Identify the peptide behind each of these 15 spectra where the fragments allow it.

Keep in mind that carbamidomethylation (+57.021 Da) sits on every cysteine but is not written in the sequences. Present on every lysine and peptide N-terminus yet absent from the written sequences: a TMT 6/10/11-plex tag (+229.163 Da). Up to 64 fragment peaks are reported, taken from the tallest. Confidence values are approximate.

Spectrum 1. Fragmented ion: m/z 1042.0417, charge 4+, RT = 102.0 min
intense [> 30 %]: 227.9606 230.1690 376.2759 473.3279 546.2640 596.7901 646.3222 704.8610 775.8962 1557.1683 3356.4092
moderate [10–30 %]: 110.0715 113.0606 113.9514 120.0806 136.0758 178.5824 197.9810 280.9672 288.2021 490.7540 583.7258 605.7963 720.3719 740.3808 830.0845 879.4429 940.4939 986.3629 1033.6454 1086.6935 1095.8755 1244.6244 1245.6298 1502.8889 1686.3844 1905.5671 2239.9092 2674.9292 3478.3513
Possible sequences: no reliable match

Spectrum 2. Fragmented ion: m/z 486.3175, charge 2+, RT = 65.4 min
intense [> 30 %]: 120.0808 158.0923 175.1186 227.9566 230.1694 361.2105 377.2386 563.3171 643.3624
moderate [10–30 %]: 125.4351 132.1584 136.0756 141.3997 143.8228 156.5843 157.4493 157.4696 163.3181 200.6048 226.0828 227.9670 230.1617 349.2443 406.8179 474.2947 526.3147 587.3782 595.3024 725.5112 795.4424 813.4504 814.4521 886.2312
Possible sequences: not identified

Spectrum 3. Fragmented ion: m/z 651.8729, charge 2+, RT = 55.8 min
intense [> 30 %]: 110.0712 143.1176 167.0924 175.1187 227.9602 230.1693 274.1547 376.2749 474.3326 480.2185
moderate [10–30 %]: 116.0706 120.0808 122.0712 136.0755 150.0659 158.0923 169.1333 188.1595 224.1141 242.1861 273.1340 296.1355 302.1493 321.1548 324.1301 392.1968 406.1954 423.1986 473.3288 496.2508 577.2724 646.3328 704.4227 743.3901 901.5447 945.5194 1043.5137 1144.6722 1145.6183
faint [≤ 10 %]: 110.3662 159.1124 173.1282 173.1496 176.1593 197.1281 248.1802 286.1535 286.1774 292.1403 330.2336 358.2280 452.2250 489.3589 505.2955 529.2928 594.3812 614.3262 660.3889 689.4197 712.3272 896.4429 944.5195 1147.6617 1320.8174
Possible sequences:
* QFLAPGGVER: about even, 50%
Peak assignments: imm F 120.08 | y1-NH3+ 158.09 | y1+ 175.12 | whole tag 230.17 | y2-H2O+ 286.15 | a1+ 330.23 | b1+ 358.23 | b2+ 505.30 | y6+ 614.33 | b4+ 689.42 | y9+ 945.52

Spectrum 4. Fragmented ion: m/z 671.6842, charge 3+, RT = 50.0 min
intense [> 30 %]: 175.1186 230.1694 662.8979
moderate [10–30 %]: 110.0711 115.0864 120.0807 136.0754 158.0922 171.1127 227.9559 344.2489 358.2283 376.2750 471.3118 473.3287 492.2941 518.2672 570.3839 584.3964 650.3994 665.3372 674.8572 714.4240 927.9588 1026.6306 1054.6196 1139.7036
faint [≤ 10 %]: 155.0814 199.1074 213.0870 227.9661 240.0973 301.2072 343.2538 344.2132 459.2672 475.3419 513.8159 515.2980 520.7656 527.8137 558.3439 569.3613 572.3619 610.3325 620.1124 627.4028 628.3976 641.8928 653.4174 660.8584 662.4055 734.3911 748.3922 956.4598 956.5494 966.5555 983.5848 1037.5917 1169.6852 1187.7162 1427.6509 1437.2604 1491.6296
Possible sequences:
* SLRPGSTEYQFTQGGR: more likely than not, 75%
Peak assignments: imm F 120.08 | imm Y 136.08 | y1-NH3+ 158.09 | y1+ 175.12 | whole tag 230.17 | y5+ 518.27 | b3-NH3+ 569.36 | y6+ 665.34 | b10++ 674.86 | b11++ 748.39 | y8+ 956.46 | y13+ 1427.65

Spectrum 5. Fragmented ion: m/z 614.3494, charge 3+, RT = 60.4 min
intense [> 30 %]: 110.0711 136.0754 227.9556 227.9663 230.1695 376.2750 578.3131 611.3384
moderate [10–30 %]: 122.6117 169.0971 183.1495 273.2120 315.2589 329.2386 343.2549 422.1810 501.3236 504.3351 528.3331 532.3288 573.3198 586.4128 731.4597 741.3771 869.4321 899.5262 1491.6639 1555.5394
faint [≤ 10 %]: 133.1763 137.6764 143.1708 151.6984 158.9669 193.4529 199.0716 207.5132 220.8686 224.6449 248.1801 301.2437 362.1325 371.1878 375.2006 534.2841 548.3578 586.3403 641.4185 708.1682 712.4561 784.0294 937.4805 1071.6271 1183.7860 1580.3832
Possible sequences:
* QGYYQQINIQK: highly likely, 90%
Mass error: +0.8 ppm
Residues whose order the peaks leave open: Q1-Y3, Q6-I7, N8-I9
Peak assignments: imm Y 136.08 | whole tag 230.17 | y1+ 376.28 | y2+ 504.34 | b3+ 578.31 | y4+ 731.46 | b4+ 741.38 | b5+ 869.43

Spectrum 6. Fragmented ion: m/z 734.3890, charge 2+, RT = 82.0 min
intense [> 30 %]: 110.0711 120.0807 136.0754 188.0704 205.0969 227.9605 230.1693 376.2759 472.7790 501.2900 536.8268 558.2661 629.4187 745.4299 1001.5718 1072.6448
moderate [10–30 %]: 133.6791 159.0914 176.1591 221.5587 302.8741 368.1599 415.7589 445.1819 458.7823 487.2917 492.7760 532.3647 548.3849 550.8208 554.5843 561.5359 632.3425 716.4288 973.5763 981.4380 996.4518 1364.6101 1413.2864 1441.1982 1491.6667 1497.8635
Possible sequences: unidentified

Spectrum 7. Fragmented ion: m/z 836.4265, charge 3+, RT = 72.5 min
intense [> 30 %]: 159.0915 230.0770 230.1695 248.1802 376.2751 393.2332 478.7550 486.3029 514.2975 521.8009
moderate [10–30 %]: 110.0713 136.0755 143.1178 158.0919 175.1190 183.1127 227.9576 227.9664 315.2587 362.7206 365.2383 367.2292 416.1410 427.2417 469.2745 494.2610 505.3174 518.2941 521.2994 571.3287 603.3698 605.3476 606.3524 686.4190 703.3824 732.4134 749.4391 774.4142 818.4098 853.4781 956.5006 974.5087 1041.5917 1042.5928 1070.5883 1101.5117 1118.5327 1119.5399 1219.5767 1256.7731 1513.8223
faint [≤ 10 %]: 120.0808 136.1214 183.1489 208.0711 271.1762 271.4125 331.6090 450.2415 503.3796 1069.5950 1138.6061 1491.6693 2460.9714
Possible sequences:
* HFPLEVTTTDYCQSLPTIR: highly likely, 85%
Mass error: -6.1 ppm
Residues whose order the peaks leave open: P3-L4, V6-Y11, C12-Q13, S14-L15, P16-I18
Peak assignments: imm H 110.07 | imm F 120.08 | imm Y 136.08 | y1-NH3+ 158.09 | y1+ 175.12 | whole tag 230.17 | y2-NH3+ 271.18 | b4++ 362.72 | b1+ 367.23 | b5++ 427.24 | y4-NH3+ 469.27 | y8-H2O++ 478.76 | y4+ 486.30 | b2+ 514.30 | b7-H2O++ 518.29 | y6+ 686.42 | b5+ 853.48 | y8-H2O+ 956.50 | y8+ 974.51

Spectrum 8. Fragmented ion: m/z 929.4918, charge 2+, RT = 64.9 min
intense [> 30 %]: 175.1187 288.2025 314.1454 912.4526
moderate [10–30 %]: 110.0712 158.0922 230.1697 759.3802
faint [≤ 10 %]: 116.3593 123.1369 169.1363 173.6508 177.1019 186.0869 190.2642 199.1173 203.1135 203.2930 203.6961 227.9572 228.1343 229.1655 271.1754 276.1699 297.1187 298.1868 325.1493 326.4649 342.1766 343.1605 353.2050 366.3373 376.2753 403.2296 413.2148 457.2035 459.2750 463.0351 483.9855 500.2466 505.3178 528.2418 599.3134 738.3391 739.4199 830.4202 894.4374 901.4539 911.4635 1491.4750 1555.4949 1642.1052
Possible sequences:
* TQANDAAFASFEK: highly likely, 90%
Mass error: +0.9 ppm
Residues whose order the peaks leave open: T1-Q2, A3-D5, F8-A9, S10-F11
Peak assignments: whole tag 230.17 | y1+ 376.28 | b2+ 459.28 | y2+ 505.32 | y4+ 739.42 | b5+ 759.38 | b6+ 830.42 | b7+ 901.45

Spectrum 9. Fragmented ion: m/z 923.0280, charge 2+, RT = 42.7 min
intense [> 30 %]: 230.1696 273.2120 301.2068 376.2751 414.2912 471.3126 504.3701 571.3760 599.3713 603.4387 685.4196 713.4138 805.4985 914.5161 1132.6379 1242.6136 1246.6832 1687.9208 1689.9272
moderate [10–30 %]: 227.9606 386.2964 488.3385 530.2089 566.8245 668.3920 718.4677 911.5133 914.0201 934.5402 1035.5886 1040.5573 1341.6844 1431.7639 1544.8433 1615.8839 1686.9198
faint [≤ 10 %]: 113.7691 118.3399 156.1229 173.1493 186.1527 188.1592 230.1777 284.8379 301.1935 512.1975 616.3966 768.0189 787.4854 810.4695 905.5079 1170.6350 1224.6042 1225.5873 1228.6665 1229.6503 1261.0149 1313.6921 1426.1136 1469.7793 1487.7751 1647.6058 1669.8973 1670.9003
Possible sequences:
* ALRDQYAREHK: less likely, 25%
Peak assignments: whole tag 230.17 | a1+ 273.21 | b1+ 301.21 | y1+ 376.28 | a2+ 386.30 | b2+ 414.29 | b4-NH3+ 668.39 | b4+ 685.42 | p-H2O++ 914.02 | p-NH3++ 914.52 | y9+ 1431.76 | b10+ 1469.78 | y10+ 1544.84

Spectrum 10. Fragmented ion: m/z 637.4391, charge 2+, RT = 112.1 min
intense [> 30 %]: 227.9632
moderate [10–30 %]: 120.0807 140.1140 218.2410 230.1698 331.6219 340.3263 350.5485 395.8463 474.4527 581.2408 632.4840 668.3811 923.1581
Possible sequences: no peptide assigned

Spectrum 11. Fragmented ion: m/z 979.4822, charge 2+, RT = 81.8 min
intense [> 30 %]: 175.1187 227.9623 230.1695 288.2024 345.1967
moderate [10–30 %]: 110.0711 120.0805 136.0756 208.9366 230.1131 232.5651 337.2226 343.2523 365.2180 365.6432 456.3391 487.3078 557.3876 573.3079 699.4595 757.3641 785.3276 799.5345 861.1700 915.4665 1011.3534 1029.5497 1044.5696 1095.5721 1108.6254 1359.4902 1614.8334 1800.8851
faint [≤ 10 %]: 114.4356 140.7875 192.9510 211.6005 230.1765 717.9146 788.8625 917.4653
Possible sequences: no reliable match

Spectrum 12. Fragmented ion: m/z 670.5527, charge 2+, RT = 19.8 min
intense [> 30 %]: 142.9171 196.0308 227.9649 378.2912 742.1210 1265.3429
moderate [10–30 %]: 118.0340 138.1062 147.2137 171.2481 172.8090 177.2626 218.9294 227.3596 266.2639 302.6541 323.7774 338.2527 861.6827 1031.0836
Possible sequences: no confident match

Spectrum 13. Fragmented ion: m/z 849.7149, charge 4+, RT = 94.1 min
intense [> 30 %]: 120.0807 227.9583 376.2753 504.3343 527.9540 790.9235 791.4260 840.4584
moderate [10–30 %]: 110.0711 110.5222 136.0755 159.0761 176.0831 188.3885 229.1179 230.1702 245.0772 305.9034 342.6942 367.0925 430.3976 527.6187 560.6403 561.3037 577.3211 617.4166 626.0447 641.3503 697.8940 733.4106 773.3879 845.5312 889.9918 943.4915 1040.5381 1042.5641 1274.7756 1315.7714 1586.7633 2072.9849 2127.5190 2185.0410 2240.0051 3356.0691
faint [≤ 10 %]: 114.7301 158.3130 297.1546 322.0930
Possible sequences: no confident match

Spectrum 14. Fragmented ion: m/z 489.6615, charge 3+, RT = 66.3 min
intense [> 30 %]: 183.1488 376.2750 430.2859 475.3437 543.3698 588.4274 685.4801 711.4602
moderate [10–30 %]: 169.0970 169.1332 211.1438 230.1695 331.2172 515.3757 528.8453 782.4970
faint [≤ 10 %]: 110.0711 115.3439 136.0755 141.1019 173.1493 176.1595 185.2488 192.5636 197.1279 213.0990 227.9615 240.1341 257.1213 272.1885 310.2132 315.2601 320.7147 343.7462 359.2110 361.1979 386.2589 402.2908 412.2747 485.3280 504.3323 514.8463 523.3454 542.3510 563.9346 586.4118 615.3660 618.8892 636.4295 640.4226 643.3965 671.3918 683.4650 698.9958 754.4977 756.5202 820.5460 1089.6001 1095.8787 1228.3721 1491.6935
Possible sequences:
* TVIPAAPLVK: almost certain, 99%
Mass error: -0.8 ppm
Residues whose order the peaks leave open: none
Peak assignments: int PA-CO 141.10 | int PA 169.10 | int IP-CO 183.15 | int IP 211.14 | whole tag 230.17 | int PAA 240.13 | int VIP 310.21 | b1+ 331.22 | y1+ 376.28 | a2+ 402.29 | b2-H2O+ 412.27 | b2+ 430.29 | y2+ 475.34 | a3+ 515.38 | b3+ 543.37 | y3+ 588.43 | b4+ 640.42 | a5+ 683.47 | y4+ 685.48 | b5+ 711.46 | a6+ 754.50 | y5+ 756.52 | b6+ 782.50

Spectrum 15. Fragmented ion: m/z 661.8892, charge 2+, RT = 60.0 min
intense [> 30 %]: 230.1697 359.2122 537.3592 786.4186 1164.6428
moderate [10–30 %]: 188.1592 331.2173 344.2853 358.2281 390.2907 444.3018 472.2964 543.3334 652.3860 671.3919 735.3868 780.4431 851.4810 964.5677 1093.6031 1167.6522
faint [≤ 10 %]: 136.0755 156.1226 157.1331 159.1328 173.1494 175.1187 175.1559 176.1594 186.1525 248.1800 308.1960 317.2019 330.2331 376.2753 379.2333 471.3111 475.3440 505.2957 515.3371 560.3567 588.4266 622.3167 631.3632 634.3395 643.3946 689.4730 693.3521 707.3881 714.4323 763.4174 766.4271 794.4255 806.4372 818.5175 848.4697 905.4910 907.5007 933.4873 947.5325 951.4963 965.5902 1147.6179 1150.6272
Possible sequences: unknown

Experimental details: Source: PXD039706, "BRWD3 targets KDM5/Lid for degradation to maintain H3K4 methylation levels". Sample origin: Drosophila melanogaster. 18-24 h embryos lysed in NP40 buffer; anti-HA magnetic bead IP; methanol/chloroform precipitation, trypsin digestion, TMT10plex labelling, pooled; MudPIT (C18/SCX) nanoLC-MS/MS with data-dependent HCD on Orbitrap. The sample: material: embryos; time: 18-24 h after egg laying; extract: anti-HA immunoprecipitation; mixed conditions: BRWD3-HA IP and Oregon-R control IP, 3 replicates each. The proteins had been digested by trypsin. Fragment spectra were generated by HCD and measured on Orbitrap Fusion.